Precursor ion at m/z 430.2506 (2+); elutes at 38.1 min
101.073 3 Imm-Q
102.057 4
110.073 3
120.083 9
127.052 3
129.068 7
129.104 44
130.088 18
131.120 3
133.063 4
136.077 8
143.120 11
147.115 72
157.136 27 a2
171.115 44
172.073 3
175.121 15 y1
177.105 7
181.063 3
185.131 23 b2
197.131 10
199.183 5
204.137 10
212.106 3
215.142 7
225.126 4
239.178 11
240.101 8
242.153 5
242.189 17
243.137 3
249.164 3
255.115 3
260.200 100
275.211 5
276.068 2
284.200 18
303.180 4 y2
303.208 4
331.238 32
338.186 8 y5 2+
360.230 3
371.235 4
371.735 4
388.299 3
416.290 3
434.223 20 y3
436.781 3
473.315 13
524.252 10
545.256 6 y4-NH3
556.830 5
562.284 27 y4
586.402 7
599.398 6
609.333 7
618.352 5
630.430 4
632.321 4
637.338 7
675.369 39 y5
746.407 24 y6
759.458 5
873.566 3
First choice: LALQMQR
How sure: 0.99
Precursor mass error: +14.0 ppm | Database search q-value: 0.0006 | Protein's organism: Carnobacterium divergens | Neutral mass: 858.487 Da | Residues whose order the peaks leave open: none
Probable second peptide in the scan: DC[+57.0215]IIGGVK (2+), giving y1 147.115, b2 276.068, y3 303.208, y4 360.230, y5 473.315, y6 586.402

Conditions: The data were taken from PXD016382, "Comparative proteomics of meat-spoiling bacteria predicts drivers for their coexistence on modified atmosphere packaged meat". Recorded for this sample: material: bacterial cells; medium: meat simulation medium; time: exponential growth phase. Protease used: trypsin. The instrument in this experiment was Q Exactive HF-X; ions were fragmented by HCD.